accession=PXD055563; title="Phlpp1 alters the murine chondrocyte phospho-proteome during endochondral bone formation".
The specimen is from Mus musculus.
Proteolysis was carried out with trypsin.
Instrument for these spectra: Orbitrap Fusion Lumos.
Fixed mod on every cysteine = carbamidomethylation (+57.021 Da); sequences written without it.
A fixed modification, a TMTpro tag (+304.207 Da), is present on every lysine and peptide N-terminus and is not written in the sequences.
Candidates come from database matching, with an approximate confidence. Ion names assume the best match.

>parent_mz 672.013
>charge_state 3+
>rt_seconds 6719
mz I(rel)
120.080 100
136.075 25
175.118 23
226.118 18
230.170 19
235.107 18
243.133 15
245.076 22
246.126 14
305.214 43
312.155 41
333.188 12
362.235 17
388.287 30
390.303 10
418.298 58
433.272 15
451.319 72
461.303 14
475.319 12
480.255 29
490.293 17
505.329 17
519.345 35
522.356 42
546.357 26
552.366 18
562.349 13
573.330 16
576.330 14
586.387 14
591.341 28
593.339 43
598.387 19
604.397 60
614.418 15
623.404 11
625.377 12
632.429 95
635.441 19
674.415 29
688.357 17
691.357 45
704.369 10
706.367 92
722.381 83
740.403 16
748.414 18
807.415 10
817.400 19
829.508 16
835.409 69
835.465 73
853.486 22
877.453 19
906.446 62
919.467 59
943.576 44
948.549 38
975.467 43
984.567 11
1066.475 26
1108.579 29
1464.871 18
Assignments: 175.12 y1, 333.19 y3, 480.26 y4, 593.34 y5, 722.38 y6, 835.47 y7, 948.55 y8, 1108.58 y9, 362.24 b1, 433.27 b2, 490.29 b3, 591.34 b4, 706.37 b5, 835.41 b6, 906.45 b7, 1066.48 b8, 704.37 y6-H2O, 573.33 b4-H2O, 688.36 b5-H2O, 817.40 b6-H2O, 807.42 a6, 243.13 IE internal, 245.08 DE internal, 120.08 imm. F, 305.21 cleaved tag
Proposed sequence: GAGTDEACLIEIFASR [99%]
Modifications: only the fixed ones
Intensity explained: 46%
Cleavages seen: 14 of 15
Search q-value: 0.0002
From protein: Annexin A11 (Anxa11, P97384)
Protein positions: 285-300
Protein's organism: Mus musculus
Observed mass: 2013.017 Da
Residues the ladder does not order: A14-S15